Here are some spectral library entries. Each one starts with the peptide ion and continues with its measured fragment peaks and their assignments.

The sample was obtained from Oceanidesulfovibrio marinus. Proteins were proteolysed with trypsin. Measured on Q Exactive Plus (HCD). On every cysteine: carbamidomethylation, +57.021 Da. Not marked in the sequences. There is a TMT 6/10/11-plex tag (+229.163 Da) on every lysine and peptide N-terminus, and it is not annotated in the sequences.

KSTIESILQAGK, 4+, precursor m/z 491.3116
101.071[12.3] [imm(Q)]
102.055[2.3] [imm(E)]
110.071[2.4]
120.081[4.0]
136.076[2.8]
149.044[1.3]
155.081[4.0]
167.055[2.0]
173.128[1.3]
175.119[1.7]
183.076[3.1]
200.102[1.3] [int(QA)]
217.152[3.7] [y2^2]
220.790[3.7]
225.123[1.5]
230.170[9.7] [tag ion]
242.150[7.6] [int(LQ)]
244.177[4.6]
245.181[6.4]
247.177[8.8]
248.180[15.7]
252.671[2.6] [y3^2]
307.694[14.9]
362.226[2.1]
368.894[1.6]
376.275[16.6] [y1]
388.258[3.7] [b3^2]
402.981[6.2]
418.995[3.2]
420.993[22.9]
426.244[1.3]
426.746[7.9]
430.802[2.1]
432.292[2.1]
433.297[58.9] [y2]
444.800[8.8] [b4^2]
495.325[2.1]
503.330[1.6]
504.334[51.1] [y3]
508.821[2.1]
509.320[25.1] [b5^2]
537.830[1.4]
538.840[5.3]
543.330[2.1]
543.832[29.8] [b6-H2O^2]
552.336[8.4]
552.837[100.0] [b6^2]
586.375[4.3]
594.879[1.8]
595.381[21.7]
599.873[1.4]
600.373[24.9] [b7-H2O^2]
608.880[4.6]
609.379[55.0] [b7^2]
614.380[2.7] [y4-H2O]
615.365[14.7] [y4-NH3]
632.393[16.5] [y4]
665.921[15.6] [b8^2]
674.436[1.6]
710.439[1.7]
729.949[2.4] [b9^2]
745.475[1.4] [y5]
852.484[2.6]
1104.668[2.7] [b6]
Confidence: almost certain